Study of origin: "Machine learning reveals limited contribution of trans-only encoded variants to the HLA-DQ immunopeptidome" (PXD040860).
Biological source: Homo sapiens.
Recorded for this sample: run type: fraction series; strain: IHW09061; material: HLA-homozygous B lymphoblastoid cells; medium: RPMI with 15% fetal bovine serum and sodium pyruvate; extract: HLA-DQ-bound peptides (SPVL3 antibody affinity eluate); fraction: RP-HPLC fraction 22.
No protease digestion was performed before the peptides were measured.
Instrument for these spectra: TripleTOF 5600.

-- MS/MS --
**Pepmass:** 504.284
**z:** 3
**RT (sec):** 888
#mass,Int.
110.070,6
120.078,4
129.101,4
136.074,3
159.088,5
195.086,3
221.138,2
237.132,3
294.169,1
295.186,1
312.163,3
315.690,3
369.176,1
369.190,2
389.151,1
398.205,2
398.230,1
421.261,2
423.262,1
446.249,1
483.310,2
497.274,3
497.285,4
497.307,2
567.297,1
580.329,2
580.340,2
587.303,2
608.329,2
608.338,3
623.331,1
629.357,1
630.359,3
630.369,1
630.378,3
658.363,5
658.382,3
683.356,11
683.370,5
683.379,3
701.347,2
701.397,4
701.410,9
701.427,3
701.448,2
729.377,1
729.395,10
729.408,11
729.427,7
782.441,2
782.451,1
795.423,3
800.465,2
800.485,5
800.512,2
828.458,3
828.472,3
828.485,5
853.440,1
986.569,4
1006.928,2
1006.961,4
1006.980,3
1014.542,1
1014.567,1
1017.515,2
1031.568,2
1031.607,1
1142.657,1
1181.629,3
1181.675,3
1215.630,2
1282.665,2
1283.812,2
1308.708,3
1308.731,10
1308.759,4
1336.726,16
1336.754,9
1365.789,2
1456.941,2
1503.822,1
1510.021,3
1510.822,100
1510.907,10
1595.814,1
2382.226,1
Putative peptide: SGPRIFAVWKGHVG (99%)
Mods: none
Formula: C71H107N21O16
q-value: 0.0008
Source protein: Semaphorin-7A (SEMA7A, O75326)
Annotated peaks: 110.070 Imm-H, 120.078 Imm-F, 312.163 y3, 369.190 y4, 398.205 b4, 497.285 y5, 630.369 a6, 658.363 b6, 683.356 y6, 701.410 a7, 729.408 b7, 782.441 y7, 800.485 a8, 828.472 b8, 853.440 y8, 986.569 a9, 1014.542 b9, 1142.657 b10, 1181.675 b11-H2O, 1308.731 a12, 1336.726 b12, 1510.822 precursor